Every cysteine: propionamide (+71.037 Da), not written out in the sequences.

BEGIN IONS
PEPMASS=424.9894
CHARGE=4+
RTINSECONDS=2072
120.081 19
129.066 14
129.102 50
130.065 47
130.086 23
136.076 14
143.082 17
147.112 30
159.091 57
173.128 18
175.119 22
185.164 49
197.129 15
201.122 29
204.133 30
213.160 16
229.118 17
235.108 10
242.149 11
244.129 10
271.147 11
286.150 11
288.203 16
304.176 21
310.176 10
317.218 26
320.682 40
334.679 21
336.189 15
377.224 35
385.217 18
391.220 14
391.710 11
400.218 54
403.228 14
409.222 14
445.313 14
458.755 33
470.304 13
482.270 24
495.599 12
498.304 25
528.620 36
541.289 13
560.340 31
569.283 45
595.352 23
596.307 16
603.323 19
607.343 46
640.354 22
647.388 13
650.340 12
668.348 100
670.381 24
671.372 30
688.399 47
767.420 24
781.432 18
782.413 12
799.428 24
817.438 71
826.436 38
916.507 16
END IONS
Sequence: IVREPWVEQDKLGK, confident, 99%
Modified residues: none
Elemental formula: C77H125N21O22
Calculated monoisotopic mass: 1695.9308 Da
Precursor mass error: -1.4 ppm
Bonds covered: 12 of 13
Protein: 4-hydroxyphenylpyruvate dioxygenase (HPD, Q5EA20)
Location: 117-130
Neutral mass: 1695.928 Da
Residues the ladder does not order: R3-E4
Fragment assignments:
129.102  y1-H2O
130.086  y1-NH3
147.112  y1
159.091  Imm-W
185.164  a2
201.122  int. VE-CO
204.133  y2
213.160  b2
229.118  int. VE
244.129  int. DK
286.150  int. RE
317.218  y3
336.189  y6-NH3++
385.217  int. VRE
391.220  b6++
400.218  y7-H2O++
409.222  y7++
445.313  y4
458.755  y8++
470.304  a4
482.270  int. VREP
495.599  y12+++
498.304  b4
528.620  y13+++
560.340  y5
569.283  int. REPW
595.352  b5
670.381  y6-H2O
671.372  y6-NH3
688.399  y6
781.432  b6
799.428  y7-H2O
817.438  y7
916.507  y8

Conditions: Taxon: Bos taurus. The sample: strain: German Holstein; material: kidney cortex and medulla; medium: total mixed ration, 15% crude protein. Protease for the digest: trypsin. Acquisition instrument: Q Exactive HF.